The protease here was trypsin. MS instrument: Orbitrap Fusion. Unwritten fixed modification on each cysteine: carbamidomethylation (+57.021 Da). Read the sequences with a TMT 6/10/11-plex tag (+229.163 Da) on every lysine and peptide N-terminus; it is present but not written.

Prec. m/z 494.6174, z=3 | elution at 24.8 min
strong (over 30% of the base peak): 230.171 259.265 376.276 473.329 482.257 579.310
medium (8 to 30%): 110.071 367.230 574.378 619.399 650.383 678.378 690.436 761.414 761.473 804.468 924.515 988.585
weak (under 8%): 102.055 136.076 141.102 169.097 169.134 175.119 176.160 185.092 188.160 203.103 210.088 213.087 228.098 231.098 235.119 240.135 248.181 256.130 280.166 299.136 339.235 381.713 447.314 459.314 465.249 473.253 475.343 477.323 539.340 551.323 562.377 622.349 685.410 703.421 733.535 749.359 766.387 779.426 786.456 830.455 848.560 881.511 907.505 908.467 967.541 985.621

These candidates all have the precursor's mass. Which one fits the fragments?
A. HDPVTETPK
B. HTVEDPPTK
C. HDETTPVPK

A, which is HDPVTETPK. b and y ions with a match: 11 for A, 6 for B and 4 for C.

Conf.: 99%
Peak labels: imm. E (102.06), imm. H (110.07), internal DP-CO (185.09), internal TE-CO (203.10), internal DP (213.09), intact tag (230.17), internal TE (231.10), a1 (339.24), b1 (367.23), y1 (376.28), y2 (473.33), b2 (482.26), y3 (574.38), b3 (579.31), a4 (650.38), b4 (678.38), y4-H2O (685.41), y4 (703.42), b5-H2O (761.41), b5 (779.43), y5-H2O (786.46), y5 (804.47), b6 (908.47)